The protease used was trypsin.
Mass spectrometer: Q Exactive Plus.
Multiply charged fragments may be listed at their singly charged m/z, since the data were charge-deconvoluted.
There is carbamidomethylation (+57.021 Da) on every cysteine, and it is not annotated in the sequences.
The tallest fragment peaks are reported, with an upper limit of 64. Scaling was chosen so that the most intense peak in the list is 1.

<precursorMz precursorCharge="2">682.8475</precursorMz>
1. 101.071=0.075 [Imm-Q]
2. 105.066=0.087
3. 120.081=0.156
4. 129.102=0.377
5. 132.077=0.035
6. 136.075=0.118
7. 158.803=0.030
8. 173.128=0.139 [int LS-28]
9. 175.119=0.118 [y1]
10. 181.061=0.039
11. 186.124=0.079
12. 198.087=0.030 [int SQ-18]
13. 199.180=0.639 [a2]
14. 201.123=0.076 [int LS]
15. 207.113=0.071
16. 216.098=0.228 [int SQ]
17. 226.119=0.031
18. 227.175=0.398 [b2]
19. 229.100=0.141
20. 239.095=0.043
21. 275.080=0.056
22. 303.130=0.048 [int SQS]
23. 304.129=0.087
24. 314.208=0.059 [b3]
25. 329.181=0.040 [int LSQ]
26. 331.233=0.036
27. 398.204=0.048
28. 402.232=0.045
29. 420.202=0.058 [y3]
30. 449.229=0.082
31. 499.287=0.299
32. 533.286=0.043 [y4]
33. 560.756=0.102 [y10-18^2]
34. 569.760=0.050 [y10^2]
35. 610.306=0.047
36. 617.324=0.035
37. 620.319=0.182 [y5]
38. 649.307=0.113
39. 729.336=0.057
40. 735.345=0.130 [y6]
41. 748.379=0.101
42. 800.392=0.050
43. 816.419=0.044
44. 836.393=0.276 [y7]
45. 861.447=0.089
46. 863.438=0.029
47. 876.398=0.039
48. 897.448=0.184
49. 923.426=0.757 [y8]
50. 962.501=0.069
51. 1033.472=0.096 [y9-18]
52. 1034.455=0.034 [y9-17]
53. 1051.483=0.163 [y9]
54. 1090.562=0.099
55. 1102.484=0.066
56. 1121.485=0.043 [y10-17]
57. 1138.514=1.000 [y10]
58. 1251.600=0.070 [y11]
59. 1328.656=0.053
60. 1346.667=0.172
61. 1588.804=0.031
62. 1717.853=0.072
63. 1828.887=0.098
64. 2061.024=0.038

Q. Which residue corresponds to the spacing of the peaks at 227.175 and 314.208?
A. Peak-to-peak difference 87.033; matches serine (S), residue mass 87.032.

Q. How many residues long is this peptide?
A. Peptide length = 12 residues.

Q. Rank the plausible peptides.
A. ILSQSTDSLNMR - near certain

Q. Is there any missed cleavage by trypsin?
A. No.

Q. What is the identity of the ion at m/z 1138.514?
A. Assignment for m/z 1138.514: y10, i.e. the last 10 residues (SQSTDSLNMR), charge 1+.

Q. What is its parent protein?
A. Rho guanine nucleotide exchange factor 2 (ARHGEF2, Q92974), residues 170 to 181.